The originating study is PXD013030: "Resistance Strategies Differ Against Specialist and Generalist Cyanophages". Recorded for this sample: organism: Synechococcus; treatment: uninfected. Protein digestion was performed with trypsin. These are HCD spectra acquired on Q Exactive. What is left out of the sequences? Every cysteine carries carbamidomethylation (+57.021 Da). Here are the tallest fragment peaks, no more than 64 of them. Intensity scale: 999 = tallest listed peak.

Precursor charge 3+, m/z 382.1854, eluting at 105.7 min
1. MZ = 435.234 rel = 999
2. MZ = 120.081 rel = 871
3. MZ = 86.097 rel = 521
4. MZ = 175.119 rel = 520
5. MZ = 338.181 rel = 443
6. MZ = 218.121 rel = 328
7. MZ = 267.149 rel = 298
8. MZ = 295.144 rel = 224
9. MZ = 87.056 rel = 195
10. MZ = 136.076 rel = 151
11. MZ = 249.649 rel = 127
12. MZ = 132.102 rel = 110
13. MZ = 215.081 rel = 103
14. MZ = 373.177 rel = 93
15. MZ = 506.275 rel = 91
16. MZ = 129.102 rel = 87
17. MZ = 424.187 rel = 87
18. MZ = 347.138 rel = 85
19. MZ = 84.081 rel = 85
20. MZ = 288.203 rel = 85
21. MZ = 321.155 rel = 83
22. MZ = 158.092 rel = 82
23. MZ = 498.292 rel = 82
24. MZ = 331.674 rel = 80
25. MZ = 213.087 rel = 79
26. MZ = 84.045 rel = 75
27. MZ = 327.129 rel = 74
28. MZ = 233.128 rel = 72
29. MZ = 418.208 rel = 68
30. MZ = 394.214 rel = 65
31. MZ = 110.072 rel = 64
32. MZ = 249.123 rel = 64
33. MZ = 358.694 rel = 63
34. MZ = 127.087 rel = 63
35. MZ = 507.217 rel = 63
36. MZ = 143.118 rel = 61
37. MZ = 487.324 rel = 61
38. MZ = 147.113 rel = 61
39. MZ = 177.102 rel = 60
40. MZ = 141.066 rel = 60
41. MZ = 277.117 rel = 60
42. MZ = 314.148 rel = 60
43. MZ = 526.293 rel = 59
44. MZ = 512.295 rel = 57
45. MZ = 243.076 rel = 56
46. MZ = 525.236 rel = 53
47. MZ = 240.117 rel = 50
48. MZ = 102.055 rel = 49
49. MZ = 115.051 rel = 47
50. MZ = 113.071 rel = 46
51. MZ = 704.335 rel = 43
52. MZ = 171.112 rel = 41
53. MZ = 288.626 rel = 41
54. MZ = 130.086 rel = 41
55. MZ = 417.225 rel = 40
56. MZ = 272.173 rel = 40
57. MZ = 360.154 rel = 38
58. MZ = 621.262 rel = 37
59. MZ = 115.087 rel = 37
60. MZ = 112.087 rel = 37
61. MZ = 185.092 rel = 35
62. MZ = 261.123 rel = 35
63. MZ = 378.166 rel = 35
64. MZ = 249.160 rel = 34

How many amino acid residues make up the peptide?
Its length is 9 residues.

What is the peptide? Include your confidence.
1) FFETNAPYR	99%

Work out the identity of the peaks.
mz,ion
175.119,y1 +R
338.181,y2 +Y
435.234,y3 +P
218.121,y3 2+
506.275,y4 +A
295.144,b2 +FF
424.187,b3 +E
525.236,b4 +T
158.092,y1-NH3
321.155,y2-NH3
417.225,y3-H2O
418.208,y3-NH3
704.335,y6-NH3
621.262,b5-H2O
267.149,a2
233.128,int PY-CO
249.123,int FE-CO
261.123,int PY
277.117,int FE
360.154,int FET-H2O
378.166,int FET
84.045,E-H2O immonium
87.056,N immonium
102.055,E immonium
112.087,R-NH3 immonium
120.081,F immonium
136.076,Y immonium

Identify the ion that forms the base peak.
Peak m/z 435.234 -> y3: the last 3 residues (PYR), charge 1+.

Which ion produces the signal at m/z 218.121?
The peak at m/z 218.121 is y3 2+: the last 3 residues (PYR), charge 2+.

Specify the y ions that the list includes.
y1, y2, y3 and y4.